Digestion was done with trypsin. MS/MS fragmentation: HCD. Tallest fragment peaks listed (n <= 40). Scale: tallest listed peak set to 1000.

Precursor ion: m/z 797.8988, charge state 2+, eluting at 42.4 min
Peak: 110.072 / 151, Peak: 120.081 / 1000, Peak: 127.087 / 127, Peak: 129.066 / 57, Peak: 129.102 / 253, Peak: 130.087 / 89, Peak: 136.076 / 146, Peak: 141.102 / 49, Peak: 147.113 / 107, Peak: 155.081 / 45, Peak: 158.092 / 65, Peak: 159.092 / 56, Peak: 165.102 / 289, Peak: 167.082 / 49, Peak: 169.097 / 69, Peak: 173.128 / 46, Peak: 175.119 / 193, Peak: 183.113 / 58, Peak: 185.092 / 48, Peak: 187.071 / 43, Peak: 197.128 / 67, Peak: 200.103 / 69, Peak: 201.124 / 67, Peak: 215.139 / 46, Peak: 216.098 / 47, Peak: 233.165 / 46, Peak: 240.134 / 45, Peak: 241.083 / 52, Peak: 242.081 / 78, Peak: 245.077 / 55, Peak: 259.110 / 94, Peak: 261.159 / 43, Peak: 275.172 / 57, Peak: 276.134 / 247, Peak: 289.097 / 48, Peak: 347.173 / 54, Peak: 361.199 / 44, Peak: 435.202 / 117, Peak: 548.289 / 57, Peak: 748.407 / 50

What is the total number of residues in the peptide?
A total of 15 residues.

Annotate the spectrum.
147.113 = y1, 275.172 = y3, 435.202 = y4, 548.289 = y5, 748.407 = y7, 276.134 = b2, 347.173 = b3, 129.102 = y1-H2O, 130.087 = y1-NH3, 201.124 = y2-NH3, 259.110 = b2-NH3, 129.066 = int. GA, 187.071 = int. DA, 200.103 = int. QA, 216.098 = int. QS, 289.097 = int. C[+57.0215]GA, 120.081 = imm. F

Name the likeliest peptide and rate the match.
FQAQSDAVSLIC[+57.0215]GAK (99%)

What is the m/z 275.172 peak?
The peak at m/z 275.172 comes from y3, that is, the last 3 residues (GAK), charge 1+.

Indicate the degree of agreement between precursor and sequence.
That is an error of +0.6 ppm, since the calculated m/z is 797.8983.

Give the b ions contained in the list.
b2 and b3.

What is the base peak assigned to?
At m/z 120.081: imm. F, corresponding to the immonium ion of phenylalanine.